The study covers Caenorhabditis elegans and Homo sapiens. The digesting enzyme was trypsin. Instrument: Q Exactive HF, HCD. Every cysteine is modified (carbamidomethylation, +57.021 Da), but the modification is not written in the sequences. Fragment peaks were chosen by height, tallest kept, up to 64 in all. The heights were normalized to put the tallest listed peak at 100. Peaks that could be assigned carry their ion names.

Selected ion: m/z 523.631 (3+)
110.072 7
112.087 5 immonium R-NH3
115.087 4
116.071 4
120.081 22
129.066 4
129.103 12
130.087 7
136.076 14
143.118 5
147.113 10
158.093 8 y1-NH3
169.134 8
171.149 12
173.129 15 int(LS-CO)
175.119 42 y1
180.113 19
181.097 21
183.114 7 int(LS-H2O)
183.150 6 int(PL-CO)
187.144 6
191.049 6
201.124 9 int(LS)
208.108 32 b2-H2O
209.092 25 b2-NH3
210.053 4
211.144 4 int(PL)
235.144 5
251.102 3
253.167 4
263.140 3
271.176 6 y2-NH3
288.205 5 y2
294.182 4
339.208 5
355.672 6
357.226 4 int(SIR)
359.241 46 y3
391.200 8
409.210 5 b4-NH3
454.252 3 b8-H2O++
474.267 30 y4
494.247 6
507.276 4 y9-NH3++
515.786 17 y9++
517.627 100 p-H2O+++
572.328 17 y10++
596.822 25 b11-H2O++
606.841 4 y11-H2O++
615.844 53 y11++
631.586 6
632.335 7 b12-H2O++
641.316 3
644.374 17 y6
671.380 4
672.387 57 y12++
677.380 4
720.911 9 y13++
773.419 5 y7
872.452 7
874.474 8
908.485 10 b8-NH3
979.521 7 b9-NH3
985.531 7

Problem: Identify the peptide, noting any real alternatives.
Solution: QPLSIRTEAVDALR
Confidence in the match: 0.99
Not ruled out: none in contention